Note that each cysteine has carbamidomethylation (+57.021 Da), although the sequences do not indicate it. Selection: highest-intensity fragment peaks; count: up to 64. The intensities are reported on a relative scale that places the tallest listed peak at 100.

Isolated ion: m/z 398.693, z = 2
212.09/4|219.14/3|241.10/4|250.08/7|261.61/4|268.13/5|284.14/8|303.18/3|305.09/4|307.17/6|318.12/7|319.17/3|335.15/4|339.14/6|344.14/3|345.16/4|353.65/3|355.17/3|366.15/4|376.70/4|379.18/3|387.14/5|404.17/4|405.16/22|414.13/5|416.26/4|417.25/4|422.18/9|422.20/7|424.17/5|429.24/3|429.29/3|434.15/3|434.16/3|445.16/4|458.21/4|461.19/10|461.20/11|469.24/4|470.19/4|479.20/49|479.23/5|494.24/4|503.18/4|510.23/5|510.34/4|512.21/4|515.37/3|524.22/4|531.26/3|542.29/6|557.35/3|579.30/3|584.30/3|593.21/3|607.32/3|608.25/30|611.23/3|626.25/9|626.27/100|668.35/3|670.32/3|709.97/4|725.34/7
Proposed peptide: AVFGSCR 99%
PTMs: only the fixed ones; Molecular formula: C33H53N11O10S; Bond coverage: 5 of 6; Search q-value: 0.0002; From protein: O-succinylhomoserine sulfhydrylase (metZ, Q57F53); Observed mass: 795.371 Da
Annotation:
m/z 335.15: y2
m/z 422.18: y3
m/z 479.20: y4
m/z 626.27: y5
m/z 725.34: y6
m/z 318.12: y2-NH3
m/z 404.17: y3-H2O
m/z 405.16: y3-NH3
m/z 461.19: y4-H2O

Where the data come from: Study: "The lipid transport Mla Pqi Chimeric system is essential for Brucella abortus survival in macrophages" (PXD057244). The sample was prepared from Brucella abortus. Enzymatic digestion was performed using trypsin. Instrument: timsTOF Pro.